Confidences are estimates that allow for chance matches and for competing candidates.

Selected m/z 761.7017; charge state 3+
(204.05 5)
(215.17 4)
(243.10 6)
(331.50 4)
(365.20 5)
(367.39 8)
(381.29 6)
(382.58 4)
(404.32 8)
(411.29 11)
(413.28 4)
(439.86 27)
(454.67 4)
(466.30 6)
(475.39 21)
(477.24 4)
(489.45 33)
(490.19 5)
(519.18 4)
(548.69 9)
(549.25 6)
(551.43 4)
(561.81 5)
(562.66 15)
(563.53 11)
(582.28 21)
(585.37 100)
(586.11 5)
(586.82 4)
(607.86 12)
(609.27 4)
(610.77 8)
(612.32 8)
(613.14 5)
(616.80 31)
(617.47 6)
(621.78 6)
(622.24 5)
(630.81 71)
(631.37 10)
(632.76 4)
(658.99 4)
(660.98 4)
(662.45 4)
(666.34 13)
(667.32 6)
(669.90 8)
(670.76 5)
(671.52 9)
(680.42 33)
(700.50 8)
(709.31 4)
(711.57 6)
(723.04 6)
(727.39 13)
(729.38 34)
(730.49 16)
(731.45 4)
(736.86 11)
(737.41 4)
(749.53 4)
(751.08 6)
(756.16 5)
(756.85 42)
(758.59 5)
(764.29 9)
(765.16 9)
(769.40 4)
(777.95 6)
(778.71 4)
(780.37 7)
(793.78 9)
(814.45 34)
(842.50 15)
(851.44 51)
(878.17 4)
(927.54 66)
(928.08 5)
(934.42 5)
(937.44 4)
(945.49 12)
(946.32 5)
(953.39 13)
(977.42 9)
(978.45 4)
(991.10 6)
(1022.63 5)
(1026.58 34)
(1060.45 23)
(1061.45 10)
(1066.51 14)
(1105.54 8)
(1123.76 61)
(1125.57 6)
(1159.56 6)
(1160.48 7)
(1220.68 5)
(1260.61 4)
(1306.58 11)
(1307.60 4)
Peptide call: TDHSSVHGGVFVDTDPLDSLGK
How sure: 99%
Next best: none
Modified residues: none | Calculated mass: 2282.0815 Da | Mass error: +0.8 ppm | Bonds covered: 11 of 21 | Residues whose order the peaks leave open: T1-H7, T14-D15, P16-L17, S19-L20, G21-K22
Identified fragments: 204.05 is y(2) | 404.32 is y(4) | 411.29 is b(8) 2+ | 439.86 is b(9) 2+ | 489.45 is b(10) 2+ | 519.18 is y(5) | 562.66 is b(11) 2+ | 612.32 is b(12) 2+ | 669.90 is b(13) 2+ | 729.38 is y(7) | 730.49 is y(7) isotope | 764.29 is b(7) | 777.95 is b(15) 2+ | 945.49 is y(9) | 946.32 is y(9) isotope | 977.42 is b(10) | 978.45 is b(10) isotope | 1060.45 is y(10) | 1061.45 is y(10) isotope | 1159.56 is y(11) | 1306.58 is y(12) | 1307.60 is y(12) isotope

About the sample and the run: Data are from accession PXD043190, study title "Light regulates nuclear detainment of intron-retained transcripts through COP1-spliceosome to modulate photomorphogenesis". The sample comes from Arabidopsis thaliana. Experimental condition: genotype: DCS6 overexpression (YFP tag); treatment: immunoprecipitation bait DCS6 (YFP tag). The proteins underwent trypsin digestion. The fragmentation method was HCD, and the measurements were made on Orbitrap Fusion. Fragments were measured at unit resolution, so match them within 0.5 m/z.